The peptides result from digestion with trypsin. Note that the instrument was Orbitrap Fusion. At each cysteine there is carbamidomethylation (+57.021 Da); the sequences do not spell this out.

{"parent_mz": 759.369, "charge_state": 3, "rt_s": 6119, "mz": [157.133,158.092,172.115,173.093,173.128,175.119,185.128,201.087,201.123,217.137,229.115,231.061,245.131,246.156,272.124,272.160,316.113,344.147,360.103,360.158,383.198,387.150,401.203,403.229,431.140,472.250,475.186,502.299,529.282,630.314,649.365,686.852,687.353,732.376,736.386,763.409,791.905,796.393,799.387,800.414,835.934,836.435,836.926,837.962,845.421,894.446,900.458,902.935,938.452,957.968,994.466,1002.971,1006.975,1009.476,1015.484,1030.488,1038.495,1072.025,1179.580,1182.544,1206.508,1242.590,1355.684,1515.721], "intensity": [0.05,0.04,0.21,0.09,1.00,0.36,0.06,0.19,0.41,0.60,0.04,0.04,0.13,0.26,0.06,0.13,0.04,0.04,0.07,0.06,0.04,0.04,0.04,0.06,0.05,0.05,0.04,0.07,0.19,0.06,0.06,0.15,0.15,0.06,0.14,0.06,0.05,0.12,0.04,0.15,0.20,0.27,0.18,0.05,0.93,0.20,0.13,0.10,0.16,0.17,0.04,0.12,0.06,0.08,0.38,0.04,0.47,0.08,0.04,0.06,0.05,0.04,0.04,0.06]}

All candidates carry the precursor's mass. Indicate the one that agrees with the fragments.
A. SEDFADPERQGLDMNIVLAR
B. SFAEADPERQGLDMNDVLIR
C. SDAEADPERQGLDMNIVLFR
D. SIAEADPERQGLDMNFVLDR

Answer: D, SIAEADPERQGLDMNFVLDR. For the b and y ions, the match counts are 2 for A, 1 for B, 1 for C and 17 for D.

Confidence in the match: 0.99
Ions assigned: int IA-CO 157.133, y1-NH3 158.092, int AE-CO 173.093, a2 173.128, y1 175.119, int IA 185.128, int AE 201.087, b2 201.123, int AEA 272.124, b3 272.160, int EAD 316.113, int LDM 360.158, int AEAD 387.150, b4 401.203, y3 403.229, y4 502.299, y5 649.365, y12++ 732.376, y6 763.409, y14++ 845.421, y7 894.446, y15++ 902.935, y16++ 938.452, y17-NH3++ 994.466, y17++ 1002.971, y8 1009.476, y18++ 1038.495, y10 1179.580